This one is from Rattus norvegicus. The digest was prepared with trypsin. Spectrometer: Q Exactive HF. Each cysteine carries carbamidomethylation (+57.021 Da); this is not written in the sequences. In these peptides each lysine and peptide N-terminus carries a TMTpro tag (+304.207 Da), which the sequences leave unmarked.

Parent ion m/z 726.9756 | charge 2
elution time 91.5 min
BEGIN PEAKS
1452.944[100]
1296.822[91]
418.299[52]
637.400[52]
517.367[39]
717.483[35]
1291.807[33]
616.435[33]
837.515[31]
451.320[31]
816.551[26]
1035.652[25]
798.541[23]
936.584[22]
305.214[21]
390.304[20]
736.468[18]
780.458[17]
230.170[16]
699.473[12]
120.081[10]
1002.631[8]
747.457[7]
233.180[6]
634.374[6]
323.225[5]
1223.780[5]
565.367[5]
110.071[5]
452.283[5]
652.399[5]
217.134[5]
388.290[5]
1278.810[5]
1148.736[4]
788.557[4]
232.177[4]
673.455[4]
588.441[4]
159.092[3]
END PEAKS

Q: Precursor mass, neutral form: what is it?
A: Result 1451.937 Da; calc: (m/z − 1.00728) × 2.

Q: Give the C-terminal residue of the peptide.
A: Lysine [K].

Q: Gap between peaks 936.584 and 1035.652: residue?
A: Spacing 99.068 -> valine (V), residue mass 99.068.

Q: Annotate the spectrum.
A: 159.092 (imm W) | 305.214 (intact tag) | 390.304 (a1) | 418.299 (b1) | 451.320 (y1) | 517.367 (b2) | 588.441 (a3) | 616.435 (b3) | 637.400 (y2) | 699.473 (b4-H2O) | 717.483 (b4) | 736.468 (y3) | 788.557 (a5) | 798.541 (b5-H2O) | 816.551 (b5) | 837.515 (y4) | 936.584 (y5) | 1002.631 (b6) | 1035.652 (y6) | 1452.944 (precursor)

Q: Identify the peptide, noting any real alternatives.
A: IVVTVWK, probability 0.99

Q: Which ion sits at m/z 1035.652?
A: Identity of m/z 1035.652: y6 - the last 6 residues (VVTVWK), charge 1+.